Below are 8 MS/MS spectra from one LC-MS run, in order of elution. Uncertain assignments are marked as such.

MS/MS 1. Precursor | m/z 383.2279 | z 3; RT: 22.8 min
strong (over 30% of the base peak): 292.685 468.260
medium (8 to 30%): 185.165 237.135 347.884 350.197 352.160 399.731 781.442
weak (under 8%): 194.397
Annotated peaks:
y4++ 292.69
y5++ 350.20
y6++ 399.73
y7++ 468.26
y6-NH3 781.44
a2 185.17
int(VH) 237.14
int(HVD) 352.16
Peptide: LVHVDK(fo)RPR
Assignment confidence: probable

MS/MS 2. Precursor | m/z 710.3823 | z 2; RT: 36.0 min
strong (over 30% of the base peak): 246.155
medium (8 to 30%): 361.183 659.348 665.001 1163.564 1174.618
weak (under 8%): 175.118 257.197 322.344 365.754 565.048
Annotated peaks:
y1 175.12
y2 246.16
y3 361.18
y6 659.35
y10 1163.56
b2 257.20
b10 1174.62
Peptide: KKDFELNALN(deam)AR
Assignment confidence: probable

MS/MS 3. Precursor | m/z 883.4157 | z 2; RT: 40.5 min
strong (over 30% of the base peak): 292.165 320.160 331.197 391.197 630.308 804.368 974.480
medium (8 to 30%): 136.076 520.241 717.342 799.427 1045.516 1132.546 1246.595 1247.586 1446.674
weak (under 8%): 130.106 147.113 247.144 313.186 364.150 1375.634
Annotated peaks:
y1 147.11
y3 331.20
y6 630.31
y7 717.34
y8 804.37
y10 974.48
y11 1045.52
y12 1132.55
y13 1246.60
y14 1375.63
y15 1446.67
b2 320.16
b3 391.20
b4 520.24
y3-H2O 313.19
a2 292.17
int(YAE) 364.15
imm. Y 136.08
Peptide: (cam)-VYAENSAGLSSPSDPSK
Assignment confidence: favoured

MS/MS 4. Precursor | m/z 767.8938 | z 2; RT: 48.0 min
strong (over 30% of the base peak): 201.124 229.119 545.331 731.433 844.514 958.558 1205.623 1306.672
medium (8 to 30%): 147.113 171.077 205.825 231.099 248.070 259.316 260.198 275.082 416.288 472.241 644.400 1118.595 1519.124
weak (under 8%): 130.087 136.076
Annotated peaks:
y1 147.11
y2 260.20
y3 416.29
y4 545.33
y5 644.40
y6 731.43
y7 844.51
y8 958.56
y9 1118.60
y10 1205.62
y11 1306.67
b2 229.12
y1-NH3 130.09
a2 201.12
int(ET) 231.10
int(SC(cam)) 248.07
int(C(cam)N) 275.08
int(SVEK(fo)) 472.24
Peptide: VETSC(cam)NLSVEK(fo)IK
Assignment confidence: probable

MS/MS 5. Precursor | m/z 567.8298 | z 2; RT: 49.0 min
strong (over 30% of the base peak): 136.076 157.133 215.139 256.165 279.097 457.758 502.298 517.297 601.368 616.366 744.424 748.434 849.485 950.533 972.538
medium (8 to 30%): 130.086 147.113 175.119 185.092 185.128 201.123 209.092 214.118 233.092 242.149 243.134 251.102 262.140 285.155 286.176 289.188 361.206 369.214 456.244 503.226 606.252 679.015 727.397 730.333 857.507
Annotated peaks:
y1 147.11
y3 289.19
y5 502.30
y6 601.37
y7 748.43
y8 849.49
y9 950.53
b2 185.13
b3 286.18
y1-NH3 130.09
y2-NH3 201.12
b4-H2O 369.21
a2 157.13
int(GK(fo)) 214.12
int(LT) 215.14
int(GK(fo)A) 285.16
Peptide: ALTTFVGK(fo)AAK
Assignment confidence: probable

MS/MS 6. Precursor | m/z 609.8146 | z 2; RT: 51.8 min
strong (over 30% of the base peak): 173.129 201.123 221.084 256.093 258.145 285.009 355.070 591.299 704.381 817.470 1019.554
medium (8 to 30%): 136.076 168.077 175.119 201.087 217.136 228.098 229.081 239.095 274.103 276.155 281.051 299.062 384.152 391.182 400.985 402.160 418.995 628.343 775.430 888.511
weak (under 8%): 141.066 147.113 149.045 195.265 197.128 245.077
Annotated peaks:
y1 147.11
y2 276.16
y3 391.18
y5 591.30
y6 704.38
y7 817.47
b2 274.10
b3 402.16
y2-H2O 258.15
b2-H2O 256.09
b3-H2O 384.15
Peptide: (cam)-DTQLITVDEK
Assignment confidence: uncertain
Close rivals: D(cam)TQLITVDEK (outside chance)

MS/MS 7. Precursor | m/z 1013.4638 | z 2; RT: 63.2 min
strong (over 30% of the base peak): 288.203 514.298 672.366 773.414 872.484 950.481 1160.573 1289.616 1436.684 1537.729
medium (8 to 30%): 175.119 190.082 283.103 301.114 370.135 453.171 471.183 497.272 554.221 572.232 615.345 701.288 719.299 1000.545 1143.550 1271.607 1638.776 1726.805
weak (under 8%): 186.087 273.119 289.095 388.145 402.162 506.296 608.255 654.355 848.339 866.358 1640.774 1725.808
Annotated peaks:
y1 175.12
y2 288.20
y4 514.30
y5 615.35
y6 672.37
y7 773.41
y8 872.48
y9 1000.55
y10 1160.57
y11 1289.62
y12 1436.68
y13 1537.73
y14 1638.78
y15 1725.81
b3 301.11
b4 388.15
b8 866.36
y4-NH3 497.27
y6-H2O 654.36
y10-NH3 1143.55
y11-H2O 1271.61
b3-H2O 283.10
b4-H2O 370.14
b5-H2O 471.18
b6-H2O 572.23
b7-H2O 719.30
b8-H2O 848.34
a3 273.12
int(GQ) 186.09
int(C(cam)Q) 289.10
y15 isotope 1726.81
Peptide: N(deam)GQSTTFEC(cam)QVTGTPEIR
Assignment confidence: secure

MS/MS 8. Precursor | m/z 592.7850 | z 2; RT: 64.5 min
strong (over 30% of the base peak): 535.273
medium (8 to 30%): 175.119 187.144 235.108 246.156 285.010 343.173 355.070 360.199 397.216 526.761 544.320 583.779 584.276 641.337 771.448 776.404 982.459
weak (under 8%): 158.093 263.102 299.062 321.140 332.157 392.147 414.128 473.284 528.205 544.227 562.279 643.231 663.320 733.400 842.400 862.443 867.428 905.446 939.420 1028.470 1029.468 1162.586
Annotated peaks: no assignments
Peptide: no peptide assigned

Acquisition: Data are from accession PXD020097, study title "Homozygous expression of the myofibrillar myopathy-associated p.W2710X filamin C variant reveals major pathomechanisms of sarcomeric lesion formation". Sample species: Mus musculus. The digestion used trypsin. Analysis was carried out on Q Exactive.